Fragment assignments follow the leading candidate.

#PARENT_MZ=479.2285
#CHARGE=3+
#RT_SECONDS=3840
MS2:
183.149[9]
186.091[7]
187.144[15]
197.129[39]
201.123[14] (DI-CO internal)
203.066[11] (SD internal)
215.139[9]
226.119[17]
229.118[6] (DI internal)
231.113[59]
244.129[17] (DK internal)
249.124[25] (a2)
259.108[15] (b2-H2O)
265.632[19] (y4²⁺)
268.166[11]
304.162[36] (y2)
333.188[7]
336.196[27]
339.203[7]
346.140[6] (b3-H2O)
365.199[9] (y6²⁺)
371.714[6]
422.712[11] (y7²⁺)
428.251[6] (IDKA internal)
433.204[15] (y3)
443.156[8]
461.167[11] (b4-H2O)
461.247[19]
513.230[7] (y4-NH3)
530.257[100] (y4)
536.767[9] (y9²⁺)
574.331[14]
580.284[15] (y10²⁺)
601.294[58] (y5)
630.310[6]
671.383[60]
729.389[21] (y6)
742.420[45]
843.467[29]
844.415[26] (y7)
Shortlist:
- EFSDIDKAPEER (prob. 99%)
Formula: C61H94N16O24
Calculated mass: 1434.6627 Da
Share of listed intensity explained: 53%
Cleavages seen: 8 of 11
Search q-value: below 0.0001
Taxon: Chlorobaculum tepidum
Measured neutral mass: 1434.664 Da
Probable second peptide in the scan: ITAPLQASR, charge 2, m/z 478.78; its peaks: b2 215.139, y3 333.188, y4 461.247, y5 574.331, y6 671.383, y7 742.420, y8 843.467

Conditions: In terms of species, the sample is from Chlorobaculum tepidum TLS. The proteins were cleaved with trypsin. For these spectra the fragmentation method was HCD.